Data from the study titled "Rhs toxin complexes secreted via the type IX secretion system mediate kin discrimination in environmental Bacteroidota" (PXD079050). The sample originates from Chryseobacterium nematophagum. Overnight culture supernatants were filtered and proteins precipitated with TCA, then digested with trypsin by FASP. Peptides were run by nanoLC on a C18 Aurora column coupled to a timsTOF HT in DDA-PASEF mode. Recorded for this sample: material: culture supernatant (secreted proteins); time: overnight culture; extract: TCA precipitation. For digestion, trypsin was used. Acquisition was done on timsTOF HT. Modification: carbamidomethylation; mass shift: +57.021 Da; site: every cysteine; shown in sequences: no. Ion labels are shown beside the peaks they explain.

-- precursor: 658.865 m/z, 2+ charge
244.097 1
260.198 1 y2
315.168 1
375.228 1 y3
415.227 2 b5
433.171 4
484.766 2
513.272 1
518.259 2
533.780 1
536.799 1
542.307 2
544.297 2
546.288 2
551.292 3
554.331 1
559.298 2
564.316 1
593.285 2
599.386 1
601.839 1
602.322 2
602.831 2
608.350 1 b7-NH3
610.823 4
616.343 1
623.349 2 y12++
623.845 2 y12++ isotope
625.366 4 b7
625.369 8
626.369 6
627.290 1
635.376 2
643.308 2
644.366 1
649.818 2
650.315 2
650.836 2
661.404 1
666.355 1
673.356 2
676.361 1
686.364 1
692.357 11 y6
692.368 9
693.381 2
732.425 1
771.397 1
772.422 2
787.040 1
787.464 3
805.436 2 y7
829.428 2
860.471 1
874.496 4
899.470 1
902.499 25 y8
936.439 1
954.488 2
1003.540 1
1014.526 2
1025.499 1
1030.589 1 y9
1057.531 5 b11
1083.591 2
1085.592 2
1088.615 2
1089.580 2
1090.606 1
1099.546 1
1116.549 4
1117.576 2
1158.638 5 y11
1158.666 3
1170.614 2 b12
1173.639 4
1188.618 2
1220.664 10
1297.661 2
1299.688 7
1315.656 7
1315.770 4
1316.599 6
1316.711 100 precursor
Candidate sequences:
* ASAGKPIPGYDIK, probability 99%
Mods: none | Chemical formula: C60H97N15O18 | Share of listed intensity explained: 49% | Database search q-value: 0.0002 | Source protein: Propionyl-CoA synthetase (prpE, A0A3M7LC65) | Protein positions: 413-425 | Protein's organism: Chryseobacterium nematophagum | Order taken from the database: A3-G4, P8-Y10